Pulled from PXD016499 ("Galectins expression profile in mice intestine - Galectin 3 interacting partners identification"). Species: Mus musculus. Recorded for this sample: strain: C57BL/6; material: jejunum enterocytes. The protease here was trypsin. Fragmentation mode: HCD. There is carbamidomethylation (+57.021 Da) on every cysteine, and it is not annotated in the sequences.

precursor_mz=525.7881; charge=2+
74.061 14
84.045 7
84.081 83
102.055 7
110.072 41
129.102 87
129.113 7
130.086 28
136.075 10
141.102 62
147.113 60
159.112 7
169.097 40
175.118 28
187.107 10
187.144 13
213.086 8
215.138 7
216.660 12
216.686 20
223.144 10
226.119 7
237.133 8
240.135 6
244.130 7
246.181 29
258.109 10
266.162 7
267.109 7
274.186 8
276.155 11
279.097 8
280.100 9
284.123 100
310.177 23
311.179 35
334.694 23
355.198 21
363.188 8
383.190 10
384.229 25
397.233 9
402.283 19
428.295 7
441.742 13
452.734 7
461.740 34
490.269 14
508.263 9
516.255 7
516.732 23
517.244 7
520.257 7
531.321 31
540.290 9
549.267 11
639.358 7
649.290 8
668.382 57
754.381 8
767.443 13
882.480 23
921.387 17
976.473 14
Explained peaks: 147.11 (y1), 402.28 (y3), 531.32 (y4), 266.16 (y4^2+), 668.38 (y5), 334.69 (y5^2+), 767.44 (y6), 384.23 (y6^2+), 882.48 (y7), 441.74 (y7^2+), 169.10 (b2), 284.12 (b3), 383.19 (b4), 520.26 (b5), 649.29 (b6), 452.73 (b8^2+), 129.10 (y1-H2O), 130.09 (y1-NH3), 141.10 (a2), 355.20 (a4), 237.13 (internal VH), 267.11 (internal HE), 84.05 (Imm-E-H2O), 84.08 (Imm-K-NH3), 102.06 (Imm-E), 110.07 (Imm-H), 129.11 (Imm-R)
Best hit: (+26.02)-AADVHEVRK
P(correct): 0.65
Precursor neutral mass: 1049.562 Da